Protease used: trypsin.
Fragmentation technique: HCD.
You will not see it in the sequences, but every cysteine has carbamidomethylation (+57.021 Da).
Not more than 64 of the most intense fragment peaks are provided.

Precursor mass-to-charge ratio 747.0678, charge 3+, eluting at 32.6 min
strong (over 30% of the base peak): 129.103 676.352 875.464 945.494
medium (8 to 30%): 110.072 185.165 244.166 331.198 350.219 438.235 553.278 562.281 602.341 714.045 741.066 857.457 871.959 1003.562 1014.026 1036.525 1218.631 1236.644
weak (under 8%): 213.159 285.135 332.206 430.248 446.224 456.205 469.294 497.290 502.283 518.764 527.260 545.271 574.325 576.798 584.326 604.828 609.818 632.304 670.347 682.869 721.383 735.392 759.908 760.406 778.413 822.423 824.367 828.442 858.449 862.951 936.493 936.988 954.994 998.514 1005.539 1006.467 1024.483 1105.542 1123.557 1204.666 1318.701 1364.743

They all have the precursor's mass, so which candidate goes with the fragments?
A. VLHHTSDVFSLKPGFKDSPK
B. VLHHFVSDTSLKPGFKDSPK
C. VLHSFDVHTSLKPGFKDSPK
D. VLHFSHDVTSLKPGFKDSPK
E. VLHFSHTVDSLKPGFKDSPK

Answer E: VLHFSHTVDSLKPGFKDSPK. Matches (b and y ions) = 25 for A, 25 for B, 27 for C, 29 for D and 31 for E.

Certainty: confident, 99%
Ions assigned: 875.464 (y8) | 676.352 (y18(3+)) | 129.103 (y1-18) | 945.494 (y17(2+)) | 350.219 (b3) | 871.959 (y16(2+)) | 110.072 (immonium H) | 438.235 (y8(2+)) | 741.066 (p-18(3+)) | 1014.026 (y18(2+)) | 331.198 (y3) | 553.278 (b10-18(2+)) | 1218.631 (b11-18) | 1036.525 (b9) | 562.281 (b10(2+)) | 602.341 (y11(2+)) | 714.045 (y19(3+)) | 1236.644 (b11) | 185.165 (a2) | 244.166 (y2) | 857.457 (y8-18) | 1003.562 (y9) | 632.304 (int PGFKDS) | 828.442 (y15(2+)) | 518.764 (b9(2+)) | 497.290 (b4) | 778.413 (y7) | 502.283 (y9(2+)) | 285.135 (int HF) | 1123.557 (b10) | 936.988 (y17-17(2+)) | 1105.542 (b10-18) | 721.383 (b6) | 760.406 (y7-18) | 682.869 (b12(2+)) | 759.908 (b14(2+)) | 332.206 (b3-18) | 1364.743 (b12) | 936.493 (y17-18(2+)) | 609.818 (b11-18(2+)) | 446.224 (y4) | 1318.701 (y12) | 862.951 (y16-18(2+)) | 998.514 (b18(2+)) | 584.326 (b5) | 213.159 (b2) | 822.423 (b7) | 954.994 (b17(2+)) | 430.248 (int KPGF) | 545.271 (int PGFKD) | 469.294 (a4) | 574.325 (y5)